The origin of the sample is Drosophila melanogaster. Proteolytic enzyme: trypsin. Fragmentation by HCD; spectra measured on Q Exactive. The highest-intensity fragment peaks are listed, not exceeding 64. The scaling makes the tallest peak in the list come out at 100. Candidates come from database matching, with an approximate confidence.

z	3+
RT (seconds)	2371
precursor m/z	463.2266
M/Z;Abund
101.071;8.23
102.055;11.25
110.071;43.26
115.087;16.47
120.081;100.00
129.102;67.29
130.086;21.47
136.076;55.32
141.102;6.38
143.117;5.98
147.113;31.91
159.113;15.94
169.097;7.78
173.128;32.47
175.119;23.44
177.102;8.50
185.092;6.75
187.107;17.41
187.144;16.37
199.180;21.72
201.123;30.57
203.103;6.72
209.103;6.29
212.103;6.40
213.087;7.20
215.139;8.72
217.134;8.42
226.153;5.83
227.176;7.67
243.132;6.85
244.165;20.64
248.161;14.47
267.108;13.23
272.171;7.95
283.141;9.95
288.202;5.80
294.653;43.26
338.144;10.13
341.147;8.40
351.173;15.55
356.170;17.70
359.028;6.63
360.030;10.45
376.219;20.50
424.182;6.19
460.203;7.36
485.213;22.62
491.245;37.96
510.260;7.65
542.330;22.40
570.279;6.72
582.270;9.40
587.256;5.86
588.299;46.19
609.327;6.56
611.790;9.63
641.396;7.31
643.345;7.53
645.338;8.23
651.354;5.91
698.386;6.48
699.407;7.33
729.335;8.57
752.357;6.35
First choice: FAHEPFAPN[+0.9840]GATK
Est. probability: 0.99
PTMs: deamidation on N9
Monoisotopic mass: 1386.6568 Da
Share of listed intensity explained: 54%
Cleavages seen: 9 of 12
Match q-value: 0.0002
From protein: Tudor domain-containing protein krimp (krimp, A1ZAC4)
Protein positions: 535-547
Taxon: Drosophila melanogaster
Precursor neutral mass: 1386.658 Da
Peaks accounted for: 102.055 is E immonium; 110.071 is H immonium; 120.081 is F immonium; 129.102 is y1-H2O; 130.086 is y1-NH3; 141.102 is internal-AP-CO; 147.113 is y1; 169.097 is internal-AP; 185.092 is internal-PN[+0.9840]-CO; 209.103 is internal-AH; 213.087 is internal-PN[+0.9840]; 248.161 is y2; 267.108 is internal-HE; 294.653 is y6++; 338.144 is internal-AHE; 341.147 is internal-APN[+0.9840]G; 356.170 is b3; 376.219 is y4; 485.213 is b4; 491.245 is y5; 582.270 is b5; 588.299 is y6; 611.790 is y12-H2O++; 729.335 is b6